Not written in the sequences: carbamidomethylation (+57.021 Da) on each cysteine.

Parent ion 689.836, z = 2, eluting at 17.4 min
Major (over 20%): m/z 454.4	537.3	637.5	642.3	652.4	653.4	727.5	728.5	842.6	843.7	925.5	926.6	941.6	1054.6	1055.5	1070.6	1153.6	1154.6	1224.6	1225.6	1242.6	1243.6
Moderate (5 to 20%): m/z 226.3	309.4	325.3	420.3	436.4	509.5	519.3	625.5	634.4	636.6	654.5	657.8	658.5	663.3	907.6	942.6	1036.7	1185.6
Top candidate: K[+8.0142]GDEVDGTDEVAK[+8.0142]
Assignment confidence: 0.99
Runners-up: none found
Formula: C43[13C]12H91N11[15N]4O25; Monoisotopic mass: 1377.6595 Da; Intensity explained: 83%; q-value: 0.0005; Source protein: Poly [ADP-ribose] polymerase 1 (Parp1, P11103); Observed mass: 1377.657 Da
What each peak is:
  226.3 y2
  309.4 b3
  325.3 y3
  420.3 b4-H2O
  436.4 y4-H2O
  454.4 y4
  509.5 a5
  519.3 b5-H2O
  537.3 b5
  634.4 b6-H2O
  652.4 b6
  727.5 y7
  728.5 y7 isotope
  842.6 y8
  843.7 y8 isotope
  907.6 b9-H2O
  925.5 b9
  926.6 b9 isotope
  941.6 y9
  942.6 y9 isotope
  1054.6 b10
  1055.5 b10 isotope
  1070.6 y10
  1153.6 b11
  1154.6 b11 isotope
  1185.6 y11
  1224.6 b12
  1225.6 b12 isotope
  1242.6 y12
  1243.6 y12 isotope

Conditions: The sample under study is from Mus musculus. The study asks whether TET1 has catalytic activity-independent functions at bivalent genes in mouse embryonic stem cells by mapping its protein interactome. FLAG-tagged TET1 immunoprecipitates were compared with empty-vector immunoprecipitates by SILAC, in two label-swapped biological replicates. Digest: trypsin. Mass spectrometer LTQ Orbitrap Velos, fragmentation CID. Fragment m/z values are accurate only to about 0.5.